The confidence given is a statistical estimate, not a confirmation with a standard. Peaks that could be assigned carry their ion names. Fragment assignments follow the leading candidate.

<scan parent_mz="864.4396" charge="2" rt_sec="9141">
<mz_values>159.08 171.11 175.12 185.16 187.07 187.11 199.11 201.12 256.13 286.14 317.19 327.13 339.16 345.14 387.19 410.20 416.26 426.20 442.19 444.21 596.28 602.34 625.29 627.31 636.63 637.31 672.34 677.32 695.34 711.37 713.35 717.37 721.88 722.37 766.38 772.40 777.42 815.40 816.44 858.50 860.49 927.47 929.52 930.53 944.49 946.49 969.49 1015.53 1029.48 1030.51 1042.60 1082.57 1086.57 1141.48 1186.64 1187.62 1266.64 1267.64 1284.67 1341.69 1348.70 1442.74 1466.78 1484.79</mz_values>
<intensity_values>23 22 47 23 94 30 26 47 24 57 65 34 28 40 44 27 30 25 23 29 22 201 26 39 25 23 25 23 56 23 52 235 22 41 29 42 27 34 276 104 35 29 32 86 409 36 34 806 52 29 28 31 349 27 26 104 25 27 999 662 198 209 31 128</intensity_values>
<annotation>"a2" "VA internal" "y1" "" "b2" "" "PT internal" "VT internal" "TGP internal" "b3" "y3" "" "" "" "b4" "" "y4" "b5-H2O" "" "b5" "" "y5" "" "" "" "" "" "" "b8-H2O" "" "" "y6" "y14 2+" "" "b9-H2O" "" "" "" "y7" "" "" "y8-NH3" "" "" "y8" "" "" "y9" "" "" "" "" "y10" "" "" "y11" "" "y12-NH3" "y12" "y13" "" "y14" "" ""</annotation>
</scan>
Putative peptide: GEVTGPTAAQVDWVAAR
Conf.: 99%
Mods: none | Chemical formula: C75H118N22O25 | Share of listed intensity explained: 77% | Bond coverage: 14 of 16 | Protein match: NADH-quinone oxidoreductase subunit I (nuoI, A0A0V8S039) | Position in protein: 183-199 | Observed mass: 1726.865 Da | Stretches of unproven order: G1-E2

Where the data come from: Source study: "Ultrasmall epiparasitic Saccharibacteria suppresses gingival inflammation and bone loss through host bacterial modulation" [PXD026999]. Material from Schaalia odontolytica was analysed. Sample conditions: material: cell wall; medium: brain heart infusion (BHI) broth; time: 24 h growth; extract: mutanolysin-released cell wall proteins. Protease used: trypsin. The experiment used Orbitrap Fusion as its mass spectrometer.